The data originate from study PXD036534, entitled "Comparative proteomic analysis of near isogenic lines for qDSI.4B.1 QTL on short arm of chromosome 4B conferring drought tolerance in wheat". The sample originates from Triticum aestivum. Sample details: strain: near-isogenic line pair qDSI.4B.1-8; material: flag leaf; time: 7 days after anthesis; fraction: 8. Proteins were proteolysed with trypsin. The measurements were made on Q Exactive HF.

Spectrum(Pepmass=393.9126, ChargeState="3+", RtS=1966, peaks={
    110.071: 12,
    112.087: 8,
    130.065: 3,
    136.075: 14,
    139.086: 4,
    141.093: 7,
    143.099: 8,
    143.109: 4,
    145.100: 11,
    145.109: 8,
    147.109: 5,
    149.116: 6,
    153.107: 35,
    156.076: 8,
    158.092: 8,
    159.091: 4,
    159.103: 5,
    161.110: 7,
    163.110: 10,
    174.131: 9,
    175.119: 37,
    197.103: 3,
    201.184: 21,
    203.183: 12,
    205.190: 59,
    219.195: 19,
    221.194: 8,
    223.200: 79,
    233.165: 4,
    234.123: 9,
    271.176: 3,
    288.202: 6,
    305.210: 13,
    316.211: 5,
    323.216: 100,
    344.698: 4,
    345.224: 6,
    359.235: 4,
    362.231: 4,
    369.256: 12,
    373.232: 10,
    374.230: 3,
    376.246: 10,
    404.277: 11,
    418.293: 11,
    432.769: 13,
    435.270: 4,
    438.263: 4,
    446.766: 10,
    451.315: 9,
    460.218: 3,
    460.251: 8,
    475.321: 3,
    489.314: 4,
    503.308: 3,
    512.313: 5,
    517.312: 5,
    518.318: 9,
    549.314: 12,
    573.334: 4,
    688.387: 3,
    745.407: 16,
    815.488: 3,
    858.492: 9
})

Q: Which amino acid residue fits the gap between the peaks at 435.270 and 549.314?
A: Gap: 114.044 | Match: asparagine (N) | Residue mass: 114.043

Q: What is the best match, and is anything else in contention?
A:
* (itraq8)-IGRNFLR (confidence 0.98)

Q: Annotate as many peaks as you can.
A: 112.087 imm. R-NH3 | 158.092 y1-NH3 | 175.119 y1 | 271.176 y2-NH3 | 288.202 y2 | 305.210 intact tag | 316.211 b3^2 | 344.698 y5-NH3^2 | 373.232 b4^2 | 418.293 b1 | 435.270 y3 | 446.766 b5^2 | 475.321 b2 | 503.308 b6^2 | 549.314 y4 | 688.387 y5-NH3 | 745.407 y6-NH3

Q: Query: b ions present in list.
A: b1, b2, b3, b4, b5 and b6.

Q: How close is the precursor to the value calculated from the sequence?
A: m/z (calc) = 393.9136; error = -2.6 ppm.

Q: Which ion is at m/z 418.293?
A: You are looking at b1 at m/z 418.293, which corresponds to the first residue (I), charge 1+.